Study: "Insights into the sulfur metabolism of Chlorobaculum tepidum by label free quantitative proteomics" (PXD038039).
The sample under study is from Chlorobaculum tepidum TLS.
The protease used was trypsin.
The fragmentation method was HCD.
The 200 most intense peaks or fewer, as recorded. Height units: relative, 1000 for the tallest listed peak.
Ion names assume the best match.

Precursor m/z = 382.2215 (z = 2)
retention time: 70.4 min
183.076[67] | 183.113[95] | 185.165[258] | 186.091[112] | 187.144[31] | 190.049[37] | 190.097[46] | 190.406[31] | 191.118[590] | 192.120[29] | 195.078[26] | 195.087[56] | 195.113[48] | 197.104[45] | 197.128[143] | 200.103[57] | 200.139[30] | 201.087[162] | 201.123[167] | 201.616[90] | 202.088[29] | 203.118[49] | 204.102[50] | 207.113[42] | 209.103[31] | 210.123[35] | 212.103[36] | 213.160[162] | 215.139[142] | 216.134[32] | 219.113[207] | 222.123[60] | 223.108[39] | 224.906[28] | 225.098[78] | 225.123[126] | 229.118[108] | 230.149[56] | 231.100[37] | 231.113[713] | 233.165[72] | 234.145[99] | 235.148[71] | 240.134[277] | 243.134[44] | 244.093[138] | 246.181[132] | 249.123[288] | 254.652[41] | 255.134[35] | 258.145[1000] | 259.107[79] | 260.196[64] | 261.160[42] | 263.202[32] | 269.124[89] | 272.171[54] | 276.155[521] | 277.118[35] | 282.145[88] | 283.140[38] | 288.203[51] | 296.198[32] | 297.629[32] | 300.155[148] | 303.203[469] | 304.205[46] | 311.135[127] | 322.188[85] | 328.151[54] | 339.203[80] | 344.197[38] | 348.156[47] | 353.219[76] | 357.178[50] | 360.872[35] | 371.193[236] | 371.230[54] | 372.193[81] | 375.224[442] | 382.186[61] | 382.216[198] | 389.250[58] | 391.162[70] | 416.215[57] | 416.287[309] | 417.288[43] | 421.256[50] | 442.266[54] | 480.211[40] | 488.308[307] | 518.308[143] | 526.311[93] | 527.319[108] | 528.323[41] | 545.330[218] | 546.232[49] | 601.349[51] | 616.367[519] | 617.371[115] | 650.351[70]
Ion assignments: y2 = 246.181 | y3 = 303.203 | y4 = 416.287 | y5 = 545.330 | y6 = 616.367 | b2 = 219.113 | b3 = 348.156 | y5-H2O = 527.319 | a2 = 191.118 | EIG-H2O internal = 282.145 | EIG internal = 300.155 | AEIG internal = 371.193 | a2 iso1 = 192.120 | y3 iso1 = 304.205 | AEIG internal iso1 = 372.193 | y4 iso1 = 417.288 | y5-H2O iso1 = 528.323 | y6 iso1 = 617.371
Assignment: FAEIGVK, probability 0.99
Intensity explained: 28% | Source protein: YicC family protein (CT0246, Q8KFS6) | Position in protein: 31-37 | Taxon: Chlorobaculum tepidum | Observed mass: 762.428 Da